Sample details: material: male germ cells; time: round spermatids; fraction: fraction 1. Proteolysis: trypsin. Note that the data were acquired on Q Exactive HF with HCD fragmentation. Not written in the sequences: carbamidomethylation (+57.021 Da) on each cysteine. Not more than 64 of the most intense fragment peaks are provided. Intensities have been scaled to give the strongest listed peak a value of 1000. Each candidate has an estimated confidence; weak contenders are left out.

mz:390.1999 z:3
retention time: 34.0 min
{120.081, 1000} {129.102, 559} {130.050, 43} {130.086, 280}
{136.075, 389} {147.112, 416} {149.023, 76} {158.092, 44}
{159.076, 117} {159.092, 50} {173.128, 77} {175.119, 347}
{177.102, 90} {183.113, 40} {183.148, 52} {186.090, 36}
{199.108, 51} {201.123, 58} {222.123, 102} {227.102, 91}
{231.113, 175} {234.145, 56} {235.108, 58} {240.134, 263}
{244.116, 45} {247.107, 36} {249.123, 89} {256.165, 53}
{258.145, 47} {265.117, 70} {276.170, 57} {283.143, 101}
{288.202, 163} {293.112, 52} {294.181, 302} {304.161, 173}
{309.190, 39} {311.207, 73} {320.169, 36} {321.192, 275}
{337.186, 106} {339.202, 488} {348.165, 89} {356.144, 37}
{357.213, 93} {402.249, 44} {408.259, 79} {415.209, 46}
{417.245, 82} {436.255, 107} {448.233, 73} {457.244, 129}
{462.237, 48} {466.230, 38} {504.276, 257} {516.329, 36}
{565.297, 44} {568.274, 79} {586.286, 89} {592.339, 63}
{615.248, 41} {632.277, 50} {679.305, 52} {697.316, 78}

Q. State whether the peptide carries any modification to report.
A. Negative.

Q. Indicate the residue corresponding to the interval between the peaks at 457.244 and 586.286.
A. Here the gap is 129.042, a match for glutamate (E) with its residue mass of 129.043.

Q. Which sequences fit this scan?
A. EKVPEEYFK - firm

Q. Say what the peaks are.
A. y1 at 147.112, y2 at 294.181, y3 at 457.244, y4 at 586.286, b2 at 258.145, b3 at 357.213, y1-H2O at 129.102, y1-NH3 at 130.086, y2-H2O at 276.170, y4-H2O at 568.274, y5-H2O at 697.316, b2-H2O at 240.134, b3-H2O at 339.202, b4-H2O at 436.255, b5-H2O at 565.297, b6-NH3^2 at 348.165, internal PE-CO at 199.108, internal PE at 227.102, internal EY-CO at 265.117, internal EY at 293.112, internal PEE at 356.144, imm F at 120.081, imm Y at 136.075